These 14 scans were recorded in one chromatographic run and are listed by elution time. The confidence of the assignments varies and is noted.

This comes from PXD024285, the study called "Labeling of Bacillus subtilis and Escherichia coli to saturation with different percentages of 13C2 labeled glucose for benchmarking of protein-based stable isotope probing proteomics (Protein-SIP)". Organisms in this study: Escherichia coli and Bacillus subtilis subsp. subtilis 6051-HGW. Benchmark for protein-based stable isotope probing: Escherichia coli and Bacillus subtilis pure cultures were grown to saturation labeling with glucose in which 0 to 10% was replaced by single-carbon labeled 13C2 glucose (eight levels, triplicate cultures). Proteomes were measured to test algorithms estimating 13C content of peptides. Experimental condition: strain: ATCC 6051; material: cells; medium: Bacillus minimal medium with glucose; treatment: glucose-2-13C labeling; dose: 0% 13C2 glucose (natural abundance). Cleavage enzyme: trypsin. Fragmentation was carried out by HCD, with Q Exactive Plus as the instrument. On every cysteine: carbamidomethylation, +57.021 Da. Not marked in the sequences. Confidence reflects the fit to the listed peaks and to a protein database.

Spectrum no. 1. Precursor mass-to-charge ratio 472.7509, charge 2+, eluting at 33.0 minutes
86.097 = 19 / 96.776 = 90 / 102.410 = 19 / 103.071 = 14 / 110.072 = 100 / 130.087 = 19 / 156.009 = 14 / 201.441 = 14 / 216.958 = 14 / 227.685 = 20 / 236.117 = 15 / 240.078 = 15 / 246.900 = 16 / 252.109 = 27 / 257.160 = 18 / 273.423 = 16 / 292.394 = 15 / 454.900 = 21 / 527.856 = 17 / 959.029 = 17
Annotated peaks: 252.109 [b2 +HN] | 130.087 [y1-NH3] | 257.160 [y2-H2O] | 86.097 [Imm-L/I] | 110.072 [Imm-H]
Top hit: HNAYLAQK 60%

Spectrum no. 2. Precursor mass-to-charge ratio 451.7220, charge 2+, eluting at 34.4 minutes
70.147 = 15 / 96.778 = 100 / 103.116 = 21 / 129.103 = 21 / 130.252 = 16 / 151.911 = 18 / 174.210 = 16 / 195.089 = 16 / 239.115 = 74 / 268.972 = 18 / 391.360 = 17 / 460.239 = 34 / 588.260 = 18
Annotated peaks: 460.239 [y4] | 239.115 [b2 +TH] | 129.103 [y1-H2O]
Top hit: THGFPTDK 90%
Mods: none
Protein match: 5-methyltetrahydropteroyltriglutamate--homocysteine methyltransferase (metE, P80877)

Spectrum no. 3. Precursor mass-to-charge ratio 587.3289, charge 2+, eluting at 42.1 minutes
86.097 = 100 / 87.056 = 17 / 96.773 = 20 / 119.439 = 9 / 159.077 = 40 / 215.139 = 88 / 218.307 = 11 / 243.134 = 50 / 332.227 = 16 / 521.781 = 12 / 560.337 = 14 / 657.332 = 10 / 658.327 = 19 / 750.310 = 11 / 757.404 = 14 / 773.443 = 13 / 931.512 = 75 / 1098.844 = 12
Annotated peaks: 332.227 [y3 +GKK] | 560.337 [y5 +DL] | 773.443 [y7 +NV] | 931.512 [y9 +GT] | 243.134 [b2 +LE] | 521.781 [y10-H2O++] | 215.139 [a2] | 159.077 [int(GT)] | 86.097 [Imm-L/I] | 87.056 [Imm-N]
Top hit: LEGTNVDLGKK 90%
Mods: none
Protein match: Succinate--CoA ligase [ADP-forming] subunit beta (sucC, P80886)

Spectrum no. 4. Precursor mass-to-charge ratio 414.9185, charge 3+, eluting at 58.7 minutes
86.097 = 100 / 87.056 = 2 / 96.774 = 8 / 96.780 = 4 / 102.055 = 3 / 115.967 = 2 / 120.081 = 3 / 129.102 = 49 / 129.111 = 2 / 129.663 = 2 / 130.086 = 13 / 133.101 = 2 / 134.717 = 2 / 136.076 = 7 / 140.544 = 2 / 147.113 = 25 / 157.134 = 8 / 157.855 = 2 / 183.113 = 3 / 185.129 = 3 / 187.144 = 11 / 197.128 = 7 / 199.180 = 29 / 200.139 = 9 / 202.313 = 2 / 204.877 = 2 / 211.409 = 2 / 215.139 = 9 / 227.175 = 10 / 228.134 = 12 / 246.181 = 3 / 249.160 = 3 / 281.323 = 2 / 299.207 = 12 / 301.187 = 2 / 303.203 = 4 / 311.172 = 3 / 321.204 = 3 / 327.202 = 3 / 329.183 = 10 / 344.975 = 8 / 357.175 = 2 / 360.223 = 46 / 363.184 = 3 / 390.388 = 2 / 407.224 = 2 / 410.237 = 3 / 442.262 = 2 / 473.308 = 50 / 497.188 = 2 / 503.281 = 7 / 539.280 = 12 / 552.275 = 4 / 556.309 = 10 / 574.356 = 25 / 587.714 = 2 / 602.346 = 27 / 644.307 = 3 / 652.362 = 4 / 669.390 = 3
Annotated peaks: 147.113 [y1 +K] | 246.181 [y2 +V] | 303.203 [y3 +G] | 360.223 [y4 +G] | 473.308 [y5 +L] | 574.356 [y6 +T] | 200.139 [b2 +AK] | 329.183 [b3 +E] | 442.262 [b4 +L] | 556.309 [b5 +N] | 669.390 [b6 +L] | 129.102 [y1-H2O] | 130.086 [y1-NH3] | 183.113 [b2-NH3] | 311.172 [b3-H2O] | 539.280 [b5-NH3] | 652.362 [b6-NH3] | 301.187 [a3] | 187.144 [int(LT-CO)] | 197.128 [int(LT-H2O)] | 215.139 [int(LT)] | 228.134 [int(LN)] | 327.202 [int(LGGV)] | 357.175 [int(ELN)] | 86.097 [Imm-L/I] | 87.056 [Imm-N] | 102.055 [Imm-E]
Top hit: AKELNLTLGGVK 99%
Mods: none
Protein match: Phosphate acetyltransferase (pta, P39646)

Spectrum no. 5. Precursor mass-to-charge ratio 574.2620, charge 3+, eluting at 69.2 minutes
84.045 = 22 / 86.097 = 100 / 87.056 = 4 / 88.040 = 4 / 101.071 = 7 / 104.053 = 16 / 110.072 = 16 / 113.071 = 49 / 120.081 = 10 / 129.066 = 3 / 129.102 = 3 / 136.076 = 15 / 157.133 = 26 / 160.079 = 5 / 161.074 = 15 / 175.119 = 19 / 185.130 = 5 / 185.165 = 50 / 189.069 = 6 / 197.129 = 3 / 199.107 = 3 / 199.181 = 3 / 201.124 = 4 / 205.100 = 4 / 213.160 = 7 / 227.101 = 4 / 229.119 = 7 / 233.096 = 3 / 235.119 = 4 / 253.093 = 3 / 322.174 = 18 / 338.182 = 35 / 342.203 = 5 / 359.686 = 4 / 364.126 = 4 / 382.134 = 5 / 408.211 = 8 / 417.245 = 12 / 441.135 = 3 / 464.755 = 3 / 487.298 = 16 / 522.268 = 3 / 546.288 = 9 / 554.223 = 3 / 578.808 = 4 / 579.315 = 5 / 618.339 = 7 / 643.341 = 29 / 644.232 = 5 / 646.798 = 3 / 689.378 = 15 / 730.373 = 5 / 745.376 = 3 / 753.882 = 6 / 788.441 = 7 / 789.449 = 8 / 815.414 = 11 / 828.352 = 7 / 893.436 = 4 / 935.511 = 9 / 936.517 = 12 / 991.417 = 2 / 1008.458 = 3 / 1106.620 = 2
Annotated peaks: 175.119 [y1 +R] | 417.245 [y3 +LE] | 546.288 [y4 +E] | 643.341 [y5 +P] | 322.174 [y5++] | 730.373 [y6 +S] | 893.436 [y7 +Y] | 1008.458 [y8 +D] | 646.798 [y10++ +HF] | 185.130 [b2 +AI] | 828.352 [b7] | 991.417 [b8 +Y] | 157.133 [a2] | 199.107 [int(PE-CO)] | 227.101 [int(PE)] | 253.093 [int(DH)] | 364.126 [int(EDH-H2O)] | 382.134 [int(EDH)] | 84.045 [Imm-E-H2O] | 86.097 [Imm-L/I] | 88.040 [Imm-D] | 110.072 [Imm-H] | 120.081 [Imm-F] | 136.076 [Imm-Y]
Top hit: AIEDHFDYSPELER 90%
Mods: none
Protein match: UTP--glucose-1-phosphate uridylyltransferase (gtaB, Q05852)
Looks chimeric with: VIDGNNGLFVAMPSKR, 3+, precursor 573.31. Ions: 213.160 [b2] | 487.298 [y4] | 618.339 [y5] | 689.378 [y6] | 788.441 [y7] | 935.511 [y8]

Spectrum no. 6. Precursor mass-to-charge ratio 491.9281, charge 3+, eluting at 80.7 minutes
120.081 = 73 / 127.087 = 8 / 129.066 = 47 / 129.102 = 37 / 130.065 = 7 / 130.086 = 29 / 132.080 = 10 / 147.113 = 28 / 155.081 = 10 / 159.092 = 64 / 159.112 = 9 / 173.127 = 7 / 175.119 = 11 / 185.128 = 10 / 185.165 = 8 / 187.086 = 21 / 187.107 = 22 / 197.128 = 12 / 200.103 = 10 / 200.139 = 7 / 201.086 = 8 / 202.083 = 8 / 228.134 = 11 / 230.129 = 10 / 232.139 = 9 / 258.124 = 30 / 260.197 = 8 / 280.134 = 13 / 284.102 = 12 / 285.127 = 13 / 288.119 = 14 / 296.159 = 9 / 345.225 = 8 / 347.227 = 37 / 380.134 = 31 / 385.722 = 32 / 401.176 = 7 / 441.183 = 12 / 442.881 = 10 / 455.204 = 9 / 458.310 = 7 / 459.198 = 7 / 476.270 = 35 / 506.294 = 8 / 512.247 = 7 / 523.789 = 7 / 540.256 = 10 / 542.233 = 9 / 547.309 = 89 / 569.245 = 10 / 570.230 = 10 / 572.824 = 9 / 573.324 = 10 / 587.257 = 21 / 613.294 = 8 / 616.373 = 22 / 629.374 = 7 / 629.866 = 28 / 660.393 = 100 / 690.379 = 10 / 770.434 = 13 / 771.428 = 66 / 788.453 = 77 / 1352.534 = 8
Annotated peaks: 147.113 [y1 +K] | 260.197 [y2 +L] | 347.227 [y3 +S] | 476.270 [y4 +E] | 547.309 [y5 +A] | 660.393 [y6 +I] | 788.453 [y7 +Q] | 129.066 [b2 +GA] | 200.103 [b3 +A] | 587.257 [b6 +WNS] | 129.102 [y1-H2O] | 130.086 [y1-NH3] | 230.129 [y4-NH3++] | 770.434 [y7-H2O] | 771.428 [y7-NH3] | 385.722 [y7-H2O++] | 569.245 [b6-H2O] | 570.230 [b6-NH3] | 159.112 [int(SV-CO)] | 185.128 [int(IA)] | 187.107 [int(SV)] | 200.139 [int(VQ-CO)] | 201.086 [int(AE)] | 202.083 [int(NS)] | 228.134 [int(VQ)] | 258.124 [int(AW)] | 288.119 [int(AES)] | 459.198 [int(AWNS)] | 159.092 [Imm-W]
Top hit: GAAWNSVQIAESLK 99%
Mods: none
Protein match: Aspartate-semialdehyde dehydrogenase (asd, Q04797)

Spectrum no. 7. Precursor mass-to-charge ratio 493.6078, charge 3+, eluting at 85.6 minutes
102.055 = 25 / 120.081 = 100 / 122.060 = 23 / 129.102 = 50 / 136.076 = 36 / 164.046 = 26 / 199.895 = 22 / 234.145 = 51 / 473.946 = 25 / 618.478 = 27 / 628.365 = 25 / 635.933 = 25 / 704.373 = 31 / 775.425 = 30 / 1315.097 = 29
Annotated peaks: 234.145 [y2 +SK] | 704.373 [y6] | 775.425 [b7] | 129.102 [y1-H2O] | 102.055 [Imm-E] | 120.081 [Imm-F]
Top hit: FKVDLTAELDLSK 60%

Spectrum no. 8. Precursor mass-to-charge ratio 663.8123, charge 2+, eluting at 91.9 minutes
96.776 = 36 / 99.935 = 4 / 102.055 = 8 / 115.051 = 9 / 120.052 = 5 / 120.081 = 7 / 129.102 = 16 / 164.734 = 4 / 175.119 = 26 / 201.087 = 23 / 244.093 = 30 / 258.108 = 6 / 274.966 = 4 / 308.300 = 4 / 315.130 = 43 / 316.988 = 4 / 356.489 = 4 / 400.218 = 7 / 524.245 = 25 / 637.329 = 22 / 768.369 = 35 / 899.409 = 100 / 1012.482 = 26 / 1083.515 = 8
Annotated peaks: 175.119 [y1 +R] | 524.245 [y4 +SFD] | 637.329 [y5 +L] | 768.369 [y6 +M] | 899.409 [y7 +M] | 115.051 [b2 +GG] | 244.093 [b3 +E] | 315.130 [b4 +A] | 201.087 [int(EA)] | 258.108 [int(GEA)] | 102.055 [Imm-E] | 120.081 [Imm-F]
Top hit: GGEAIMMLSFDR 99%
Mods: none
Protein match: D-3-phosphoglycerate dehydrogenase (serA, P35136)

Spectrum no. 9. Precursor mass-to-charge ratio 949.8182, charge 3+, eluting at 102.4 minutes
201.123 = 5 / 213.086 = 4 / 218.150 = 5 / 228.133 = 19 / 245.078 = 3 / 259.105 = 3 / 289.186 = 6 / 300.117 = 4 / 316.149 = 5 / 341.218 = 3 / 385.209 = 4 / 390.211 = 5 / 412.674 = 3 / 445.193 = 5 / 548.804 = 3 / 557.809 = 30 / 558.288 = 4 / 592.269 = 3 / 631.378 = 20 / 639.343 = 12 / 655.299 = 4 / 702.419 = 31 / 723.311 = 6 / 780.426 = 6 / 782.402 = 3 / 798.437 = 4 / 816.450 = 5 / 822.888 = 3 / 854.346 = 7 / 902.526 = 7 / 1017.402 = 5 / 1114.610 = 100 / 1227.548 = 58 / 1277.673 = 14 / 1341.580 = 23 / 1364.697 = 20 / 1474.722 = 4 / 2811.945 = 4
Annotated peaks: 218.150 [y2 +AK] | 289.186 [y3 +A] | 631.378 [y7] | 702.419 [y8 +A] | 902.526 [y10 +SI] | 1114.610 [y12 +PD] | 557.809 [y12++] | 1277.673 [y13 +Y] | 639.343 [y13++] | 1364.697 [y14 +S] | 228.133 [b2 +LN] | 341.218 [b3 +L] | 816.450 [b8] | 201.123 [y2-NH3] | 548.804 [y12-H2O++] | 798.437 [b8-H2O] | 213.086 [int(PD)] | 259.105 [int(SNG)] | 300.117 [int(PDS)]
Top hit: LNLSTSTVYVSNGFSYPDSIAGATLAAK 90%
Mods: none
Protein match: N-acetylmuramoyl-L-alanine amidase LytC (lytC, Q02114)
Looks chimeric with: SLDELNPIYMMSDSGAR, 2+, precursor 949.93. Ions: 316.149 [b3] | 390.211 [y4] | 445.193 [b4] | 592.269 [y6] | 723.311 [y7] | 854.346 [y8] | 1227.548 [y11]

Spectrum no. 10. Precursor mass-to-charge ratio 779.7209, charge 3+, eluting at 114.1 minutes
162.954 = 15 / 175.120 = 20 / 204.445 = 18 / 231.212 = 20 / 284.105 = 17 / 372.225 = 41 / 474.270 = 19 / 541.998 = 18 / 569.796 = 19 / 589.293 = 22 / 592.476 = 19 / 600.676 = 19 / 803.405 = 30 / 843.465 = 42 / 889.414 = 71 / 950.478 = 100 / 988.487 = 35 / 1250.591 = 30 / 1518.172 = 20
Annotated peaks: 175.120 [y1 +R] | 474.270 [y4 +EVA] | 589.293 [y5 +D] | 889.414 [y7 +NW] | 988.487 [y8 +V] | 803.405 [b7] | 950.478 [b8 +F] | 1250.591 [b10 +WN]
Top hit: RPDYISAFWNVVNWDEVAR 90%
Mods: none
Protein match: Superoxide dismutase [Mn] (sodA, P54375)

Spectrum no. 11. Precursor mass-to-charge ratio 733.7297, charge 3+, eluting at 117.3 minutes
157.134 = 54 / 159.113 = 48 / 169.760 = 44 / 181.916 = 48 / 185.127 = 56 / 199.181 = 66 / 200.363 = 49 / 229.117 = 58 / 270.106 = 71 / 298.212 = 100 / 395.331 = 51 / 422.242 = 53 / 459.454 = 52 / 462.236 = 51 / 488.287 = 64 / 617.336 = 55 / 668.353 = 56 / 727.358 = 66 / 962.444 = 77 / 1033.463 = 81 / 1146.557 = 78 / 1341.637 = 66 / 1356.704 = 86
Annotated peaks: 488.287 [y5] | 617.336 [y6 +E] | 962.444 [y9 +DTE] | 1033.463 [y10 +A] | 1146.557 [y11 +I] | 1356.704 [y13 +PI] | 185.127 [b2 +IA] | 298.212 [b3 +I] | 157.134 [a2]
Top hit: IAIMPGIFPIIADTEEAAQAK 90%
Mods: none
Protein match: N-acetyl-S-(2-succino)cysteine monooxygenase (scmK, P54950)

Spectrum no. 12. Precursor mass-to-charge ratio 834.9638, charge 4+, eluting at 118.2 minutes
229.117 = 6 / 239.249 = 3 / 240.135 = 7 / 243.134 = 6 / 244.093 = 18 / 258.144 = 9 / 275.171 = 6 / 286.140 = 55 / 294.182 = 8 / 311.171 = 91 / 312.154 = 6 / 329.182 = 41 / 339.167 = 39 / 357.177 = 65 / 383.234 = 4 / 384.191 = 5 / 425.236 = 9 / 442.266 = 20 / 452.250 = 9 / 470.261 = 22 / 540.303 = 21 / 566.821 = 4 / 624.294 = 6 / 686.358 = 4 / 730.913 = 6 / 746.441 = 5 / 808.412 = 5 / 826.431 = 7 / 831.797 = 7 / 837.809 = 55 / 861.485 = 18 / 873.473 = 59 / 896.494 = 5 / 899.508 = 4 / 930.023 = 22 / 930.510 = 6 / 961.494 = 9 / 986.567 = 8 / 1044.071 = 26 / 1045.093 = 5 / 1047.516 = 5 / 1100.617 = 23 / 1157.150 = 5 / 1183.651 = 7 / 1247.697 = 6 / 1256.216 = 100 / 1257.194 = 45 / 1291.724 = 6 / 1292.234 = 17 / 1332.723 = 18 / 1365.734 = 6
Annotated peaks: 275.171 [y2 +QK] | 746.441 [y7] | 1332.723 [y12] | 730.913 [y13++ +K] | 873.473 [y16++ +GVE] | 930.023 [y17++ +L] | 986.567 [y18++ +L] | 1044.071 [y19++ +D] | 1100.617 [y20++ +L] | 1157.150 [y21++ +L] | 1256.216 [y23++ +PT] | 837.809 [y23+++] | 1291.724 [y24++ +A] | 861.485 [y24+++] | 244.093 [b3 +EGG] | 357.177 [b4 +I] | 470.261 [b5 +L] | 826.431 [b9] | 1365.734 [b14] | 258.144 [y2-NH3] | 961.494 [y9-NH3] | 1247.697 [y23-NH3++] | 339.167 [b4-H2O] | 452.250 [b5-H2O] | 624.294 [b7-H2O] | 808.412 [b9-H2O] | 329.182 [a4] | 442.266 [a5] | 229.117 [int(DL)] | 286.140 [int(LGD)] | 540.303 [int(PTLLD)] | 1292.234 [y24++ M+1]
Top hit: EGGILGDLAPTLLDLLGVEKPKEMTGTSLIQK 90%
Mods: none
Protein match: 2,3-bisphosphoglycerate-independent phosphoglycerate mutase (gpmI, P39773)

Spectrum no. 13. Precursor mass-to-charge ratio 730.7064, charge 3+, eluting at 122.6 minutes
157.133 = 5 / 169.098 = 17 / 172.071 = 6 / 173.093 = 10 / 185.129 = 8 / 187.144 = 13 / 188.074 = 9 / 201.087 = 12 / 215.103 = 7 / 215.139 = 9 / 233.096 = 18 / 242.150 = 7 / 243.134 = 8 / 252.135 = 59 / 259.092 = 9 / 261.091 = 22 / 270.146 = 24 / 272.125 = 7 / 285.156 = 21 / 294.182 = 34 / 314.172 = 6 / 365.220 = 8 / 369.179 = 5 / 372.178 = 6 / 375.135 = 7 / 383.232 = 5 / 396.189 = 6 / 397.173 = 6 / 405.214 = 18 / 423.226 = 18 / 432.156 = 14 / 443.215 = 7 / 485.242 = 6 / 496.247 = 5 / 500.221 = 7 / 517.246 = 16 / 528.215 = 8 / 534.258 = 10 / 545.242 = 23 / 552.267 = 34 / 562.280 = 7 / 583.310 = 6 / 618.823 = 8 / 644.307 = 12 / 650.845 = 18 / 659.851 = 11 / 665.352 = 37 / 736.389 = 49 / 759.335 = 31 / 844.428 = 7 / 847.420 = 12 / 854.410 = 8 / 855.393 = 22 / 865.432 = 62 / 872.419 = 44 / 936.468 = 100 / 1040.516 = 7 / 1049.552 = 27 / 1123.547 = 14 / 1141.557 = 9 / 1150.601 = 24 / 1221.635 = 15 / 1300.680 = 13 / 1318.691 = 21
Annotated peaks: 294.182 [y2 +FK] | 423.226 [y3 +E] | 552.267 [y4 +E] | 665.352 [y5 +L] | 736.389 [y6 +A] | 865.432 [y7 +E] | 936.468 [y8 +A] | 1049.552 [y9 +L] | 1150.601 [y10 +T] | 1221.635 [y11 +A] | 1318.691 [y12 +P] | 659.851 [y12++] | 261.091 [b2 +ME] | 375.135 [b3 +N] | 432.156 [b4 +G] | 545.242 [b5 +I] | 644.307 [b6 +V] | 759.335 [b7 +D] | 872.419 [b8 +L] | 1040.516 [b10 +PA] | 1141.557 [b11 +T] | 405.214 [y3-H2O] | 534.258 [y4-H2O] | 847.420 [y7-H2O] | 1300.680 [y12-H2O] | 650.845 [y12-H2O++] | 528.215 [b5-NH3] | 854.410 [b8-H2O] | 855.393 [b8-NH3] | 1123.547 [b11-H2O] | 233.096 [a2] | 517.246 [a5] | 844.428 [a8] | 157.133 [int(LA-CO)] | 169.098 [int(PA)] | 172.071 [int(NG)] | 173.093 [int(AT)] | 185.129 [int(LA)] | 187.144 [int(TL-CO)] | 201.087 [int(AE)] | 215.103 [int(VD)] | 215.139 [int(TL)] | 243.134 [int(LE)] | 252.135 [int(PAT-H2O)] | 259.092 [int(EE)] | 270.146 [int(PAT)] | 272.125 [int(AEA)] | 285.156 [int(NGI)] | 314.172 [int(LAE)] | 372.178 [int(LEE)] | 383.232 [int(LPAT)] | 443.215 [int(EALE)] | 583.310 [int(PATLAE)]
Top hit: MENGIVDLPATLAEALEEFK 99%
Mods: none
Protein match: Glutamine synthetase (glnA, P12425)

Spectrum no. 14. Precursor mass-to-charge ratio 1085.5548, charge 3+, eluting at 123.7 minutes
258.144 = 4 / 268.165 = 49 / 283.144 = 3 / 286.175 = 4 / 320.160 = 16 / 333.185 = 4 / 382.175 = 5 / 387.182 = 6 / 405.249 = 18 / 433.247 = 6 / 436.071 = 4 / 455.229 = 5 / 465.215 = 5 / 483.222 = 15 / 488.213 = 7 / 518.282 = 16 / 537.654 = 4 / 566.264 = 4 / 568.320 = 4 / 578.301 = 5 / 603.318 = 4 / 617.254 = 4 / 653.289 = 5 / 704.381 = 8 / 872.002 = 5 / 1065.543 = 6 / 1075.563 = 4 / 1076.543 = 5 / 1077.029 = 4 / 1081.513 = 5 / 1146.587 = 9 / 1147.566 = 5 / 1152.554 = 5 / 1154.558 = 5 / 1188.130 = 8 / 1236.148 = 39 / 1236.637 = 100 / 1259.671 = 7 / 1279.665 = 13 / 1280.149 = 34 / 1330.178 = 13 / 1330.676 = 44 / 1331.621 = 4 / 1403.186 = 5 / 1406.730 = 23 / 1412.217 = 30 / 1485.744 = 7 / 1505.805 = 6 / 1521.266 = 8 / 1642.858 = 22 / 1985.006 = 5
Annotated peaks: 518.282 [y4] | 704.381 [y6 +SV] | 1075.563 [y9 +EEL] | 1146.587 [y10 +A] | 1259.671 [y11 +L] | 1406.730 [y12 +F] | 1505.805 [y13 +V] | 1642.858 [y14 +H] | 1236.148 [y22++] | 1279.665 [y23++ +S] | 1330.178 [y24++ +T] | 286.175 [b3 +ITA] | 433.247 [b4 +F] | 258.144 [y2-H2O] | 387.182 [y3-H2O] | 1403.186 [y25-NH3++] | 268.165 [b3-H2O] | 578.301 [b5-H2O] | 405.249 [a4] | 320.160 [int(TAF)] | 382.175 [int(AFY)] | 483.222 [int(TAFY)] | 488.213 [int(PGFAD)] | 617.254 [int(PGFADE)]
Top hit: ITAFYTSPGFADEIVHVFLAEELSVLEEK 90%
Mods: none
Protein match: ADP-ribose pyrophosphatase (nudF, P54570)